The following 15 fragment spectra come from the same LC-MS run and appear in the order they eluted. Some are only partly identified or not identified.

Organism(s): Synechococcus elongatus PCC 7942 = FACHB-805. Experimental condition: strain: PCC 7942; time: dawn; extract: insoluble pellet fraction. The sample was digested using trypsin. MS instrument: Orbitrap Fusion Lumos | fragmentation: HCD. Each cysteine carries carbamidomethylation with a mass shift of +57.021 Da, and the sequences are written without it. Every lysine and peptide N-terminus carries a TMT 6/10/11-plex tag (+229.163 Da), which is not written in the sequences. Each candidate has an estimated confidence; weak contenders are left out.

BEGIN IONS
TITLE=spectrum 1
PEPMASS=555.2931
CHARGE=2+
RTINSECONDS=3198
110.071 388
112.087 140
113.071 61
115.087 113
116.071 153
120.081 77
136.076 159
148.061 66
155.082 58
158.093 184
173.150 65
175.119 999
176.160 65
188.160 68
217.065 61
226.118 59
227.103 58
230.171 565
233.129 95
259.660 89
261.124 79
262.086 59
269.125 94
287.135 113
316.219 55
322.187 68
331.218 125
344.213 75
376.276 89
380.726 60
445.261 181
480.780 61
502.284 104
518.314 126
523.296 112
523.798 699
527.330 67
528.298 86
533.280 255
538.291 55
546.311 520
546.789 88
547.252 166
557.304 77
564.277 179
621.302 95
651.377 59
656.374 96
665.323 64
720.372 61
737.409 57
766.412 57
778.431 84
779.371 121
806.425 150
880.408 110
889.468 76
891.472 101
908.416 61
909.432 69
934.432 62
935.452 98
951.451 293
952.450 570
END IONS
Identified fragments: y(1) (175.119); y(4) (564.277); y(5) (665.323); y(6) (779.371); b(1) (331.218); b(2) (445.261); b(3) (546.311); b(5) (806.425); y(1)-NH3 (158.093); y(2)-NH3 (287.135); y(4)-NH3 (547.252); b(3)-H2O (528.298); a(3) (518.314); a(5) (778.431); imm(R-NH3) (112.087); imm(Y) (136.076); whole tag (230.171)
Candidate sequences:
1. TNTPYER (confidence 85%)
Formula: C45[13C]4H77N12[15N]O16 | Calculated mass: 1108.5716 Da | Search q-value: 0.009

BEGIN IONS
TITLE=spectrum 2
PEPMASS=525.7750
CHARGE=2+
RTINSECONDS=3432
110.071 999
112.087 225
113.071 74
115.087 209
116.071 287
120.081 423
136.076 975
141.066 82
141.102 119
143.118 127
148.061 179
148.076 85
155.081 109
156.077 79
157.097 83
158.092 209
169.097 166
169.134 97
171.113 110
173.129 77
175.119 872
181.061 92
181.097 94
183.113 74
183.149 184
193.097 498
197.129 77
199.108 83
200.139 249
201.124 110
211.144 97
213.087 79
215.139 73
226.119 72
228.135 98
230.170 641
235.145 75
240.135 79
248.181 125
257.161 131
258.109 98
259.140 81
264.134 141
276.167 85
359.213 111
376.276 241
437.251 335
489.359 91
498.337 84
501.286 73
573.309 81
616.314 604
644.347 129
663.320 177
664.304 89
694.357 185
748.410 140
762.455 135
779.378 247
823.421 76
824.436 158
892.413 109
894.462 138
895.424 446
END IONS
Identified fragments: y(1) (175.119); y(2) (276.167); b(3) (573.309); b(4) (644.347); y(1)-NH3 (158.092); y(2)-NH3 (259.140); imm(R-NH3) (112.087); whole tag (230.170)
Candidate sequences:
1. VDEAMTR (confidence 85%)
Formula: C40[13C]4H76N11[15N]O15S | Calculated mass: 1049.5378 Da | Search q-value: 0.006 | Taxon: Synechococcus elongatus

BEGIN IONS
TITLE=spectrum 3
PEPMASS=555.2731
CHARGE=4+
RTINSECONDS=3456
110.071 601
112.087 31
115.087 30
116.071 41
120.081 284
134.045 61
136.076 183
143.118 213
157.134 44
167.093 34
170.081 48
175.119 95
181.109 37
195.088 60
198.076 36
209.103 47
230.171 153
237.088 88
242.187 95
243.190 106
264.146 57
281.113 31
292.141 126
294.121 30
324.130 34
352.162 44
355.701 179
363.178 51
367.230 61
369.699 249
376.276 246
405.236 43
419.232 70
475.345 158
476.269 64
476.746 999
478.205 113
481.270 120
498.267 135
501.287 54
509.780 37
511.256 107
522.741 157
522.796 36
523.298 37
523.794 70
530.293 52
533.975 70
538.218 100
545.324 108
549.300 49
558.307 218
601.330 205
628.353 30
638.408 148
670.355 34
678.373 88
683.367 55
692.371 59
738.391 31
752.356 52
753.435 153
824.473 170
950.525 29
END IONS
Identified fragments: none
Candidate sequences: none found

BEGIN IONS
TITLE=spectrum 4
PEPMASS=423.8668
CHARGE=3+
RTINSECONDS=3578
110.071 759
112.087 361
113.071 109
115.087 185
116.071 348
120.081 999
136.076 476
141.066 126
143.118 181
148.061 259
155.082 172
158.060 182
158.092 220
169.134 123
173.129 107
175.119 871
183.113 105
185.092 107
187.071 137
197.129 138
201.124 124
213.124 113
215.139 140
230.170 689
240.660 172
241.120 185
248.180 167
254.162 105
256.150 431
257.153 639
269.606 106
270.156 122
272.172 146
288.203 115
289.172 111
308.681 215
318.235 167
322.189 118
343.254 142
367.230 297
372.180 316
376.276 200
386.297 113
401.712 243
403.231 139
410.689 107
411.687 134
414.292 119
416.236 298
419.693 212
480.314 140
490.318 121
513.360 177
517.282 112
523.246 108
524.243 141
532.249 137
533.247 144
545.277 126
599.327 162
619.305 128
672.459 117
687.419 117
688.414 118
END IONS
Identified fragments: none
Candidate sequences: unassigned

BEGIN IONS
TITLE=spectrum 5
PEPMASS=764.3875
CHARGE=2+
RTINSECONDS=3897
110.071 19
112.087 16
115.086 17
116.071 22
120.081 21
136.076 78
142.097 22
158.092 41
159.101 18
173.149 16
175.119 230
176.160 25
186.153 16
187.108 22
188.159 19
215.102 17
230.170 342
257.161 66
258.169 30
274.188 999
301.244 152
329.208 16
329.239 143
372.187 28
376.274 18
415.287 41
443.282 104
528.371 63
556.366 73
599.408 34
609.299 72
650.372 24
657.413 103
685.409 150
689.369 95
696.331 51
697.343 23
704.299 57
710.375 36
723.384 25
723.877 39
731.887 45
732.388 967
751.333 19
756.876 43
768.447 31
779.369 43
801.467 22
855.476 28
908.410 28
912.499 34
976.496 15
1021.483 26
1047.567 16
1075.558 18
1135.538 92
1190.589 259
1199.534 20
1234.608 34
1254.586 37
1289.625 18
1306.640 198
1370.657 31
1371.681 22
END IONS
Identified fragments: none
Candidate sequences: no confident match

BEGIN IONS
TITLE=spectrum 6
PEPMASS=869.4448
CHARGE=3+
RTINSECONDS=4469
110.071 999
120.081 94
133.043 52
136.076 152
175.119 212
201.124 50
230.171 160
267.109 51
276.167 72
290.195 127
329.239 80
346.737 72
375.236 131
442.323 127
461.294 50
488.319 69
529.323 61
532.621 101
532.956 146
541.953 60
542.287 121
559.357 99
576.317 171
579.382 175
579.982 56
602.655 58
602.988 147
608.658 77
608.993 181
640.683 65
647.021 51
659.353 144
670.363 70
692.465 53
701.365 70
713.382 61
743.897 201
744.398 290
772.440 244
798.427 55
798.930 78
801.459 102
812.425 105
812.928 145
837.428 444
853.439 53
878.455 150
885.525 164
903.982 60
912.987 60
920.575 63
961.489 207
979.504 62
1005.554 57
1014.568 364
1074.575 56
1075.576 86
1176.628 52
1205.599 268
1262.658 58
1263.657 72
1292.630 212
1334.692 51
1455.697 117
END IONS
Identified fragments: y(1) (175.119); y(7) (878.455); y(8) (979.504); y(10) (1205.599); y(11) (1292.630); y(12) (1455.697); b(4) (659.353); b(5) (772.440); b(6) (885.525); b(7) (1014.568); b(8)^2 (576.317); b(10)^2 (701.365); y(8)-H2O (961.489); int. EH (267.109); imm(H) (110.071); imm(C(cam)) (133.043); imm(Y) (136.076); whole tag (230.171)
Candidate sequences:
1. AQTELLEHYSPETPIAVCYR (confidence 95%)
Formula: C113[13C]4H181N28[15N]O36S | Calculated mass: 2605.3049 Da | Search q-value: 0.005
Probably co-isolated: VIHLVEHAENDHLSLAEASTLCNQAIVTR (4+, m/z 868.21): y(2) (276.167); y(3) (375.236); b(2) (442.323); y(4) (488.319); y(5) (559.357); b(3) (579.382); b(4) (692.465); y(7) (801.459); b(6) (920.575); y(9) (1074.575); y(11) (1262.658)

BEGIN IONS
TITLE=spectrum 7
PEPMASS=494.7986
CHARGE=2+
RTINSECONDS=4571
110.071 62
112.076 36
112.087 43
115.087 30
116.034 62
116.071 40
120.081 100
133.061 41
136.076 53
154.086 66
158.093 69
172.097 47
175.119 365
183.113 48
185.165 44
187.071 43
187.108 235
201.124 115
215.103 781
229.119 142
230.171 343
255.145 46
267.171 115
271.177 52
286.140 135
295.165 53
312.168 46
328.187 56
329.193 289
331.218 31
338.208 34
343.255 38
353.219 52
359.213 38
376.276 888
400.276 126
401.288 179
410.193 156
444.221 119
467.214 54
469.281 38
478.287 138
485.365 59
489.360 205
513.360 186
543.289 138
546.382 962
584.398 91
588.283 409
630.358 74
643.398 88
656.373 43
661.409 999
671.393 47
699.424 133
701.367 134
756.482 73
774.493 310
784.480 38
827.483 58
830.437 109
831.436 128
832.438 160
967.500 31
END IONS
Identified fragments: none
Candidate sequences: no confident match

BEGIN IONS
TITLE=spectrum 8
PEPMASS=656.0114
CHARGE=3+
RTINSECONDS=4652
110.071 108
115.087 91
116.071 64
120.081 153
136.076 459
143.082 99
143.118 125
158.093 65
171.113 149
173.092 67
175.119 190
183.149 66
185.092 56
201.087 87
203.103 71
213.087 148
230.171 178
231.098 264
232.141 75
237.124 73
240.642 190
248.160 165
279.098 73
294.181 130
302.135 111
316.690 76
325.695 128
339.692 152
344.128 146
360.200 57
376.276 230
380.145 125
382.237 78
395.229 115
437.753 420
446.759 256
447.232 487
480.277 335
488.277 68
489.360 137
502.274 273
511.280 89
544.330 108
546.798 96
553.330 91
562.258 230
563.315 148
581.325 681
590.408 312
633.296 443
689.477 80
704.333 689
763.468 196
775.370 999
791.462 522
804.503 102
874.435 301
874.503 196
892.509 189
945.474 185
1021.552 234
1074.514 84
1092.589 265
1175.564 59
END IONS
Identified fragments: none
Candidate sequences: no reliable match

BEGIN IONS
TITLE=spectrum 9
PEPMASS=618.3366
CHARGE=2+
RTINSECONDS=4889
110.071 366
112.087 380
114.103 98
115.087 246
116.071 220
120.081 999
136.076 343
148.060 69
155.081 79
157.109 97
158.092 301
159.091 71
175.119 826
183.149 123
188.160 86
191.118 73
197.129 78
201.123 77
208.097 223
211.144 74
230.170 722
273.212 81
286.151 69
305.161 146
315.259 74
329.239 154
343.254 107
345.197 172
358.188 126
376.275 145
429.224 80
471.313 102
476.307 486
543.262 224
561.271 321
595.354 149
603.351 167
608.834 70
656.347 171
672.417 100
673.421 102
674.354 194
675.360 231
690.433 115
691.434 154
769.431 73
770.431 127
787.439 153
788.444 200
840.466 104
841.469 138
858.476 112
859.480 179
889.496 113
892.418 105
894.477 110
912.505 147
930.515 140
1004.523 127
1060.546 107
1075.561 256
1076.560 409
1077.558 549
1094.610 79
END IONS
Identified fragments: y(1) (175.119); y(6) (675.360); y(7) (788.444); y(8) (859.480); b(7) (1004.523); y(1)-H2O (157.109); y(1)-NH3 (158.092); y(4)-H2O (429.224); y(7)-H2O (770.431); y(8)-H2O (841.469); b(6)-H2O (858.476); imm(R-NH3) (112.087); whole tag (230.170)
Candidate sequences:
1. M(ox)AILDSQGR (confidence 85%)
Formula: C48[13C]4H91N14[15N]O17S | Calculated mass: 1234.6543 Da | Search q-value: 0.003 | Taxon: Synechococcus elongatus

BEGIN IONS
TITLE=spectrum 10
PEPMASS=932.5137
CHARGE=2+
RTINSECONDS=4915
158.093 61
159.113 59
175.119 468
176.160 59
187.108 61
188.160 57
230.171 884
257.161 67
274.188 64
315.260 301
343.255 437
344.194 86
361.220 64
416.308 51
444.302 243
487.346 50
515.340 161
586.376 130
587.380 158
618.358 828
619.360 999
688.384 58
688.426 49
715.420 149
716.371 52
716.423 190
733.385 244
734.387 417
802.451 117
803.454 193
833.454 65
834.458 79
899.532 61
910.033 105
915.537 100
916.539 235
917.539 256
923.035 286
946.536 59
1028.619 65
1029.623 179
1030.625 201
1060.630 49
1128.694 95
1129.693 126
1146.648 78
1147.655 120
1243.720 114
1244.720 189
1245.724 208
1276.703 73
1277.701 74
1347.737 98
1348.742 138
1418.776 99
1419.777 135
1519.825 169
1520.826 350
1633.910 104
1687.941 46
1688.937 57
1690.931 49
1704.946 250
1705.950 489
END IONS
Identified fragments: y(1) (175.119); y(7) (917.539); y(11) (1347.737); b(1) (361.220); b(7) (1060.630); b(10)^2 (715.420); y(1)-NH3 (158.093); y(5)-NH3 (688.384); a(3) (586.376); whole tag (230.171); y(11) isotope (1348.742)
Candidate sequences:
1. MRPFADLVNRYPR (confidence 85%)
Formula: C81[13C]4H135N24[15N]O20S | Calculated mass: 1863.0140 Da | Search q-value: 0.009

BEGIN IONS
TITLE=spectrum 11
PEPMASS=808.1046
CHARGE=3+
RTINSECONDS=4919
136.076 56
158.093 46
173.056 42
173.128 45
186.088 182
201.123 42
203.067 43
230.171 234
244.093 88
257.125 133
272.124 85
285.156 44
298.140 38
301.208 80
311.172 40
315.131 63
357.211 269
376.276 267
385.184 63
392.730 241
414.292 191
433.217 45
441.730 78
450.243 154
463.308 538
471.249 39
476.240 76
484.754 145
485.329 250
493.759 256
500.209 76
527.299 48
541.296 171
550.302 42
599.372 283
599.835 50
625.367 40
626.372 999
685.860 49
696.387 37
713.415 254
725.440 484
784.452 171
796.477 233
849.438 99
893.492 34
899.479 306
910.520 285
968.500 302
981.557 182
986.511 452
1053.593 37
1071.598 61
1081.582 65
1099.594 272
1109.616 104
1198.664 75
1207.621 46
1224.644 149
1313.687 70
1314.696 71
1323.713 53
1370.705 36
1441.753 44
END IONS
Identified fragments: none
Candidate sequences: none found

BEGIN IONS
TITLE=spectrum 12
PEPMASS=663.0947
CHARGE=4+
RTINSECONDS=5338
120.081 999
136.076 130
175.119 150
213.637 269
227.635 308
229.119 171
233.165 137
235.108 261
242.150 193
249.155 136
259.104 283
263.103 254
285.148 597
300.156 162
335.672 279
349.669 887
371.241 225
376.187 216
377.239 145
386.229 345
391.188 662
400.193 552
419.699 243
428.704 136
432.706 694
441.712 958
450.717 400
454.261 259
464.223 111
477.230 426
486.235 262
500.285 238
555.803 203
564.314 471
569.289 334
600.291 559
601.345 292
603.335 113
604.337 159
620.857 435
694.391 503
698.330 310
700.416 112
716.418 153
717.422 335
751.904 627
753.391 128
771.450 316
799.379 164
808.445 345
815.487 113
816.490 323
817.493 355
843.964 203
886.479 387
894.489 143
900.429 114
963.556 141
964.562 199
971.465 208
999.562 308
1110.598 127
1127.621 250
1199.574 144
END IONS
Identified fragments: none
Candidate sequences: no reliable match

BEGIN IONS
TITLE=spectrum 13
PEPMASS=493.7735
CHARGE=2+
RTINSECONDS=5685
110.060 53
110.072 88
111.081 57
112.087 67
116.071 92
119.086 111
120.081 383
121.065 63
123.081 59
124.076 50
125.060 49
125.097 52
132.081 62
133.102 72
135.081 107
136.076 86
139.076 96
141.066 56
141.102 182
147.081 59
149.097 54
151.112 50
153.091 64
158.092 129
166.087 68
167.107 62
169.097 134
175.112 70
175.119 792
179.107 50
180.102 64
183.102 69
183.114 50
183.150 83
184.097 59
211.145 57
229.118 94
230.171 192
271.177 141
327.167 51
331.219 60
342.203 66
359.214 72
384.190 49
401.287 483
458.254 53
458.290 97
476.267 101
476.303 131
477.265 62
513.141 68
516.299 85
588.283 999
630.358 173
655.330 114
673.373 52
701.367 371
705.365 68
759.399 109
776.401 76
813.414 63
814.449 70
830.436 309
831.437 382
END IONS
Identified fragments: none
Candidate sequences: unidentified

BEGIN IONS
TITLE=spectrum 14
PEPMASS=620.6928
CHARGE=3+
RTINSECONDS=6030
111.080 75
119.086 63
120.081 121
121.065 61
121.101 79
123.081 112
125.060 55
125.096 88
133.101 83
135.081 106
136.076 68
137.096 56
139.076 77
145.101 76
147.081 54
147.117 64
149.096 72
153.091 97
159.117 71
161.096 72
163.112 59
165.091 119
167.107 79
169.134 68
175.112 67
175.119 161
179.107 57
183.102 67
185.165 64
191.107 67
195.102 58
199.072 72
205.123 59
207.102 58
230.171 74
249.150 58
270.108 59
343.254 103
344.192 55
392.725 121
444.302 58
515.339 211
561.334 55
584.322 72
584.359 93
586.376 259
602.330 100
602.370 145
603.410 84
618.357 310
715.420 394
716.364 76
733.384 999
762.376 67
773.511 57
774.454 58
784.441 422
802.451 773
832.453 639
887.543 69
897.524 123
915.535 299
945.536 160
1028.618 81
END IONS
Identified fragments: none
Candidate sequences: unassigned

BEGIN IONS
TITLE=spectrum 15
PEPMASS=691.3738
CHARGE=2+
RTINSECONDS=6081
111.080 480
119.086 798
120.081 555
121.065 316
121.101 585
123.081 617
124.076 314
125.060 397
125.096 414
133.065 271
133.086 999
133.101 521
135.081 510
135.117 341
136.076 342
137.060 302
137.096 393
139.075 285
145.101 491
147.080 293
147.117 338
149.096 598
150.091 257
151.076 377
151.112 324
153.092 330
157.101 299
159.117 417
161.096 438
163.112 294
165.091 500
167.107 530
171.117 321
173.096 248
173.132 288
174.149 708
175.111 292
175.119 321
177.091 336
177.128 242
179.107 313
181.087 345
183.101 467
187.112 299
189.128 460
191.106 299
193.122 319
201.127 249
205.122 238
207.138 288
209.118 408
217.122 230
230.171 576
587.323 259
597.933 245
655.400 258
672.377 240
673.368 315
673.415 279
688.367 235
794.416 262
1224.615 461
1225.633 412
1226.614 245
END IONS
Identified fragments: none
Candidate sequences: none found